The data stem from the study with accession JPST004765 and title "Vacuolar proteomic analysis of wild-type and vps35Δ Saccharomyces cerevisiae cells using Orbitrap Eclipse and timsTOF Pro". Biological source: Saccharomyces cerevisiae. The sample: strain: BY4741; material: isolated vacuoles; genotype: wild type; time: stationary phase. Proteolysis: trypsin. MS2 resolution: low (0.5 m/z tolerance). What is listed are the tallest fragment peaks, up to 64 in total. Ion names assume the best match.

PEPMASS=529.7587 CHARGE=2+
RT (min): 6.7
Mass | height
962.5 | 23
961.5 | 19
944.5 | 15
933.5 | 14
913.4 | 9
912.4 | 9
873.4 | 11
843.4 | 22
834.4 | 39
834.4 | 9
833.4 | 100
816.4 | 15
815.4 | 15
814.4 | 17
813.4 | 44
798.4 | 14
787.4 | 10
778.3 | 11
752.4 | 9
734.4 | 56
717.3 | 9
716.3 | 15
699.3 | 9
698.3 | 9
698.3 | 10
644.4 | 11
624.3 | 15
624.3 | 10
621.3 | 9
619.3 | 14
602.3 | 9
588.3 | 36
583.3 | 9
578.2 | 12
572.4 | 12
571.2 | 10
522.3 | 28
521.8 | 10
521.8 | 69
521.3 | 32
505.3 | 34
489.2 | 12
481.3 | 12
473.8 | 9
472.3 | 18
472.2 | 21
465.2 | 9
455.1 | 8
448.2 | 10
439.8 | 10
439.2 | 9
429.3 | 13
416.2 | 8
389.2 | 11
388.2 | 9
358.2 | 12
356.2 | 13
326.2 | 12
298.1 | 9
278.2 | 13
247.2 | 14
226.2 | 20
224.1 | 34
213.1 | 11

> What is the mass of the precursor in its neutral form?
1057.503 Da, obtained as 2 × (m/z − 1.00728).

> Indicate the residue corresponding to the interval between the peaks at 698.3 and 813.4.
gap=115.1; residue=aspartate (D); residue mass=115.0

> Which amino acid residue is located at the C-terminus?
Lysine [K].

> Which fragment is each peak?
y5 505.3
y6 619.3
y7 734.4
y8 833.4
y9 961.5
y9++ 481.3
b2 226.2
b7 698.3
b8 813.4
b9 912.4
y6-NH3 602.3
y7-H2O 716.3
y8-NH3 816.4
y9-NH3 944.5
b6-NH3 624.3
b8 isotope 814.4
y8 isotope 834.4

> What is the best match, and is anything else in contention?
- PQVDNSGDVK: almost certain